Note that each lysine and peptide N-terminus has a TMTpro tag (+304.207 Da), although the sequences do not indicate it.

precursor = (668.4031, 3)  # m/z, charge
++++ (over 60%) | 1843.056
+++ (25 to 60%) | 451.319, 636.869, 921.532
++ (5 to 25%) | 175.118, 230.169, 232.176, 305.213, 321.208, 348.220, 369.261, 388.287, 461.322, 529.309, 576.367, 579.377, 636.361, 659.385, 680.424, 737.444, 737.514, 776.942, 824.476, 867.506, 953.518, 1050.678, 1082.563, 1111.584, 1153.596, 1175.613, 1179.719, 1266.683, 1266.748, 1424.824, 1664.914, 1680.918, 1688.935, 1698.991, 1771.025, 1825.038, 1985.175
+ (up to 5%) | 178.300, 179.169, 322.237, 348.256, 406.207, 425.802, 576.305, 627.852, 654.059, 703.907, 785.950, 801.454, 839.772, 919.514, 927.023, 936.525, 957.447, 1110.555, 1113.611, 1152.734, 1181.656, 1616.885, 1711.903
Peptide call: KLAEESGTQK [confident, 99%]
Molecular formula: C69[13C]21H154N16[15N]6O27
Mass error: -0.3 ppm
Explained intensity: 32%
Backbone bonds with an ion: 9 of 9
Protein match: Titin (Ttn, A2ASS6)
Taxon: Mus musculus
Order not shown by the fragments: none
Fragment ions: 305.213 (intact tag); 369.261 (b1^2+); 425.802 (b2^2+); 451.319 (y1); 461.322 (b3^2+); 579.377 (y2); 680.424 (y3); 703.907 (b8-18^2+); 737.444 (y4); 737.514 (b1); 776.942 (b9^2+); 824.476 (y5); 953.518 (y6); 1050.678 (b4); 1082.563 (y7); 1153.596 (y8); 1179.719 (b5); 1266.683 (y9); 1266.748 (b6); 1424.824 (b8)

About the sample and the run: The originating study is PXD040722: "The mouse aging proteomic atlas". The sample comes from Mus musculus. Tissue pulverised in liquid nitrogen; whole-tissue lysate in Laemmli buffer or low-soluble fraction after SDS/water washes; S-Trap trypsin digestion, TMT16plex labelling, high-pH RP fractionation; nano-LC C18 on Orbitrap Fusion Lumos, positive DDA. Experimental condition: strain: C57BL/6J; genotype: wild type; mixed in run: ages 6, 15, 24 and 30 months. The digestion used trypsin. Spectrometer: Orbitrap Fusion Lumos.